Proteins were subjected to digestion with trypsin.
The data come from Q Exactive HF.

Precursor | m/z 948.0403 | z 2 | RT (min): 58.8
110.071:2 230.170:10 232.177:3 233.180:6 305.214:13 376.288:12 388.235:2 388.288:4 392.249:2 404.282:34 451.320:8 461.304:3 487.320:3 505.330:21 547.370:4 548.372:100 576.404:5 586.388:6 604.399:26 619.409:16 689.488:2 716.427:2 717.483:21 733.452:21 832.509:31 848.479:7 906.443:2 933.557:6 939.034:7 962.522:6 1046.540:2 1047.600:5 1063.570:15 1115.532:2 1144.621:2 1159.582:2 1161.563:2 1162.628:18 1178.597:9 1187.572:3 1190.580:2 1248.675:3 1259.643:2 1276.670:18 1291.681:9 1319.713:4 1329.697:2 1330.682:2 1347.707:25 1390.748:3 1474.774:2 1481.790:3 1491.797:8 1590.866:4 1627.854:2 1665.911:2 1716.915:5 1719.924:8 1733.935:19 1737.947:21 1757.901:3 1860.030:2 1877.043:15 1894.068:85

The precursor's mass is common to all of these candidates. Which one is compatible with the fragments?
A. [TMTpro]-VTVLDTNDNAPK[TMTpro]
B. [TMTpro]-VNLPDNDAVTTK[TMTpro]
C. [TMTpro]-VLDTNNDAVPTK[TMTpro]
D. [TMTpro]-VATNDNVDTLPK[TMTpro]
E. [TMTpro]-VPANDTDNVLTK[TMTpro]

[TMTpro]-VTVLDTNDNAPK[TMTpro] (A). Per candidate, the matched b and y ions number 21 for A, 3 for B, 5 for C, 6 for D and 3 for E.

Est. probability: 99%
Ions assigned: 451.32 -> y1+, 548.37 -> y2+, 619.41 -> y3+, 733.45 -> y4+, 848.48 -> y5+, 962.52 -> y6+, 1063.57 -> y7+, 1178.60 -> y8+, 1291.68 -> y9+, 1390.75 -> y10+, 1491.80 -> y11+, 404.28 -> b1+, 505.33 -> b2+, 604.40 -> b3+, 717.48 -> b4+, 832.51 -> b5+, 933.56 -> b6+, 1047.60 -> b7+, 1162.63 -> b8+, 1276.67 -> b9+, 1347.71 -> b10+, 716.43 -> y4-NH3+, 1046.54 -> y7-NH3+, 1161.56 -> y8-NH3+, 1474.77 -> y11-NH3+, 487.32 -> b2-H2O+, 586.39 -> b3-H2O+, 1144.62 -> b8-H2O+, 1259.64 -> b9-NH3+, 1329.70 -> b10-H2O+, 1330.68 -> b10-NH3+, 376.29 -> a1+, 576.40 -> a3+, 689.49 -> a4+, 1248.68 -> a9+, 1319.71 -> a10+, 939.03 -> precursor-H2O++, 305.21 -> whole tag